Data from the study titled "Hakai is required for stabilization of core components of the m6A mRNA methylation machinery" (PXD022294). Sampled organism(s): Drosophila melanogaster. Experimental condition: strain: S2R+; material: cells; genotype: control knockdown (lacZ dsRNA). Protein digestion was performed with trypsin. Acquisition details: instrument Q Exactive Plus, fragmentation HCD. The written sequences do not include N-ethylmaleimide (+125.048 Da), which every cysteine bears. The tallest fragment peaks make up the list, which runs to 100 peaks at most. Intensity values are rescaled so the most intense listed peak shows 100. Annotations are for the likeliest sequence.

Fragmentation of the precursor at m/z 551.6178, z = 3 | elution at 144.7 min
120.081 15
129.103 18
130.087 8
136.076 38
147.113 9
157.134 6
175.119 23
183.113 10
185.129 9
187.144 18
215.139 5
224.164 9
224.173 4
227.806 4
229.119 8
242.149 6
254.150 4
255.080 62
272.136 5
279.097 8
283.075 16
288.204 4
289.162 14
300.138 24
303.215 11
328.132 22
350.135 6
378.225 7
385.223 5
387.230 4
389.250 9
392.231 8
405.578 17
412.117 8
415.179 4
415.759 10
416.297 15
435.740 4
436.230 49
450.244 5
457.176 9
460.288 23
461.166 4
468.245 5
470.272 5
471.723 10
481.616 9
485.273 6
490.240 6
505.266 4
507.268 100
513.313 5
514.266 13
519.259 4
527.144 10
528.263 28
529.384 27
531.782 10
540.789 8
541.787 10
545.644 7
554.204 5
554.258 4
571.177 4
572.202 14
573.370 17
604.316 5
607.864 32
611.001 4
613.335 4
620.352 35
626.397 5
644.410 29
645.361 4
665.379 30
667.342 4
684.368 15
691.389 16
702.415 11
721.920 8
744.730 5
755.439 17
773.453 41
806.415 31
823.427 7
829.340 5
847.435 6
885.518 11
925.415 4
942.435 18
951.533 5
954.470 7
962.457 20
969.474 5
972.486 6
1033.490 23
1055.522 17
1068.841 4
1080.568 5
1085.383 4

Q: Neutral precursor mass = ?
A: Result 1651.832 Da; calc: (m/z − 1.00728) × 3.

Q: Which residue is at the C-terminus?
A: That is arginine (R).

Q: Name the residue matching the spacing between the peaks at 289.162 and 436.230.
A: Subtraction gives 147.068, which matches the residue mass of phenylalanine (F) (147.068).

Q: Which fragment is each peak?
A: y1 = 175.119, y2 = 289.162, y3 = 436.230, y4 = 507.268, y5 = 620.352, y6 = 691.389, y7 = 806.415, y8 = 969.474, b4 = 485.273, b5 = 613.335, b6 = 684.368, b7 = 847.435, b8 = 962.457, b9 = 1033.490, y2-17 = 272.136, y4-17 = 490.240, b4-17 = 468.245, b6-17 = 667.342, int. AYD = 350.135, imm(F) = 120.081, imm(Y) = 136.076

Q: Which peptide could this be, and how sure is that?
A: DKLQQAYDALAFNR
Match confidence: probable, 95%
Further peaks fit a co-eluting peptide: CVEDLLRK, 2+, precursor 550.79. Ions: y1 = 147.113, y2 = 303.215, b2 = 328.132, y3 = 416.297, b3 = 457.176, y4 = 529.384, b4 = 572.202, y5 = 644.410, y6 = 773.453, b7 = 954.470